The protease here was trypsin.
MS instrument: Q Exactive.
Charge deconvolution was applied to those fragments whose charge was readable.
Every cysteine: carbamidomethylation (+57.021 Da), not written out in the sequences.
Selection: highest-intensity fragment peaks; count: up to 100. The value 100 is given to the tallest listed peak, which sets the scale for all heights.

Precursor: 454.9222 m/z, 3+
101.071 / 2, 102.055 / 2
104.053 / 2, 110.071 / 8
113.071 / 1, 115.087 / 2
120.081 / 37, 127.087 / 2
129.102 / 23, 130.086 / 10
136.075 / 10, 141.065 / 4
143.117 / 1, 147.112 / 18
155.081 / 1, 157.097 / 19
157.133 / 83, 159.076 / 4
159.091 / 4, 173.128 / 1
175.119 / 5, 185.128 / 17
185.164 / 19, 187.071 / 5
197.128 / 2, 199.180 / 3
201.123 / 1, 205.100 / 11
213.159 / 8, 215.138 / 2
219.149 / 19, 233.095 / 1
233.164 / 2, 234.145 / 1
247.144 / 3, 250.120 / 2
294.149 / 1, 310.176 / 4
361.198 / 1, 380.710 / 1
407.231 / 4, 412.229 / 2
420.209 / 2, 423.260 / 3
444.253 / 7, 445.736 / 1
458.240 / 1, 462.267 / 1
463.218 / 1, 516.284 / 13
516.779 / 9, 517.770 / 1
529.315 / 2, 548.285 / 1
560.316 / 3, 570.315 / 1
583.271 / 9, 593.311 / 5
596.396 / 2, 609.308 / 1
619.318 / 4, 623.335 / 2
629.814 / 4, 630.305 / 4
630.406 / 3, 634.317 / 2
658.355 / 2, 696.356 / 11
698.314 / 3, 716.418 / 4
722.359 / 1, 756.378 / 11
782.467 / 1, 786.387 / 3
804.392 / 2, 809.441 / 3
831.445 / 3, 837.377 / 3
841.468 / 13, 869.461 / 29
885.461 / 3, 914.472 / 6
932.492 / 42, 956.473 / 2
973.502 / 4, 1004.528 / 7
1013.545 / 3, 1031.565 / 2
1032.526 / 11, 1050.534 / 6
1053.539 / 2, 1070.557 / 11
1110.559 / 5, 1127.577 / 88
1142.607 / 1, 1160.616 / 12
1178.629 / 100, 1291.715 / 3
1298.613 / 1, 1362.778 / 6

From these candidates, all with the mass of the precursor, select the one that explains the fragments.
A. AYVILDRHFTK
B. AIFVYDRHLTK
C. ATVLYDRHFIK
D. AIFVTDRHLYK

D, that is, AIFVTDRHLYK. In terms of matched b and y ions, the counts are 2 for A, 7 for B, 2 for C and 12 for D.

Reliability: almost certain
Ion assignments: y1 147.112 | y2 310.176 | y3 423.260 | y4 560.316 | y5 716.418 | y6 831.445 | y7 932.492 | y8 1031.565 | y8 2+ 516.284 | y9 1178.629 | y10 1291.715 | b2 185.128 | y1-H2O 129.102 | y1-NH3 130.086 | y7-NH3 2+ 458.240 | y8-H2O 1013.545 | y9-H2O 1160.616 | a2 157.133 | VT-CO internal 173.128 | VT internal 201.123 | FV-CO internal 219.149 | FV internal 247.144 | FVTD internal 463.218 | RHLY internal 570.315 | imm. H 110.071 | imm. F 120.081 | imm. Y 136.075